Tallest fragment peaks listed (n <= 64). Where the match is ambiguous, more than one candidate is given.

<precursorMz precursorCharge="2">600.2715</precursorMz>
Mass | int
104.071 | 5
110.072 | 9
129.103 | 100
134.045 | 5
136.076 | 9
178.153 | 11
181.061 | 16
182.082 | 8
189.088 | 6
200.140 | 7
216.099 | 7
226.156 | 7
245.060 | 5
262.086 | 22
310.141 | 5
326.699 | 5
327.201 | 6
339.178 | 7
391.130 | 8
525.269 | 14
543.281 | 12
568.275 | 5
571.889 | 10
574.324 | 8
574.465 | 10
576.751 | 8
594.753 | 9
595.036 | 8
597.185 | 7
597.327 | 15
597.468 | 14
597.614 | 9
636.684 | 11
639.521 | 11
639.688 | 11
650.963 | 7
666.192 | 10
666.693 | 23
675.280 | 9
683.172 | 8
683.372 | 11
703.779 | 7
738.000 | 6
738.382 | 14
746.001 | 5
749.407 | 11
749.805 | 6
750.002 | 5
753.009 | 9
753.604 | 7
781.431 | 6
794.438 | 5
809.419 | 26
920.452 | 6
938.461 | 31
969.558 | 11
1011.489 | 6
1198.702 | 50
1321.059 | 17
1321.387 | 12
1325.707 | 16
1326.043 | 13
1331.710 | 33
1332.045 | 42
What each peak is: 136.08 = immonium Y, 182.08 = y1+, 245.06 = b2-NH3+, 262.09 = b2+, 310.14 = y2+, 391.13 = b3+, 525.27 = y4+, 568.28 = p-CH4SO++, 675.28 = b6+, 738.38 = y6+, 809.42 = y7+, 920.45 = y8-H2O+, 938.46 = y8+
Top candidate: NM(+15.99)EANVKSQY
Probability correct: 0.99
Molecular formula: C49H78N14O19S; Explained intensity: 20%; Bond coverage: 6 of 9; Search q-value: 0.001; Measured neutral mass: 1198.528 Da

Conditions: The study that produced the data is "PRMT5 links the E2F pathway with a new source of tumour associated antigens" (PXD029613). Taxon: Homo sapiens. Peptides analyzed as is, no protease digest. Measured on Orbitrap Fusion Lumos.